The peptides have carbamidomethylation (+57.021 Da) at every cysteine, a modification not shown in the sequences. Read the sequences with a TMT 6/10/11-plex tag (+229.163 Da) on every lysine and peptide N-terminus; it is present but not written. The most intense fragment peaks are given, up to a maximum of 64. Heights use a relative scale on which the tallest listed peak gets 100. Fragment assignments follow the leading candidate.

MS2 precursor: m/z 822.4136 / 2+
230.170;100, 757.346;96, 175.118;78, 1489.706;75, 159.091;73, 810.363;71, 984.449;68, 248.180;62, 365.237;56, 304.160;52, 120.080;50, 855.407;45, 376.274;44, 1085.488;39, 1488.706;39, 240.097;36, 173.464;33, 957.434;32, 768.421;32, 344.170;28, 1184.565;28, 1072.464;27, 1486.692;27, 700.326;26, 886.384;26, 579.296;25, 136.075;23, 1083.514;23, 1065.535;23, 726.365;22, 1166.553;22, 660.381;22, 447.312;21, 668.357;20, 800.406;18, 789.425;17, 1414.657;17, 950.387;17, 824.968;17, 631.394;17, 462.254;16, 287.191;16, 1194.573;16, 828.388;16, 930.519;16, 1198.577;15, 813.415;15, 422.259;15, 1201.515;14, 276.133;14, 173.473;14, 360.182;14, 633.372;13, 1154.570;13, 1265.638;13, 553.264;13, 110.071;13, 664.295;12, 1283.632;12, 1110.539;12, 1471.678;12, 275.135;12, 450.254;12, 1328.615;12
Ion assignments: y1 (175.12); y5 (660.38); y6 (789.43); y8 (1065.54); y9 (1194.57); b1 (287.19); b2 (450.25); b3 (579.30); b4 (726.37); b5 (855.41); b6 (984.45); b7 (1083.51); b8 (1184.57); b9 (1283.63); y2-NH3 (344.17); b8-H2O (1166.55); a2 (422.26); p-H2O++ (813.42); imm(F) (120.08); imm(Y) (136.08); imm(W) (159.09); cleaved tag (230.17)
Shortlist:
1. GYEFEEVTVWR, very strong, 99%
PTMs: only the fixed ones; Theoretical neutral mass: 1642.8194 Da; Error: -4.1 ppm; Share of listed intensity explained: 39%; Bond coverage: 10 of 10; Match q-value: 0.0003; Neutral mass: 1642.813 Da; Residues the ladder does not order: none

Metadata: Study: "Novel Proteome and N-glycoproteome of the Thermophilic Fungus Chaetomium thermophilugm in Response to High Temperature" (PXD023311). The sample analysed here came from Thermochaetoides thermophila. Proteins were subjected to digestion with trypsin. Spectra from Q Exactive Plus, fragmentation method HCD.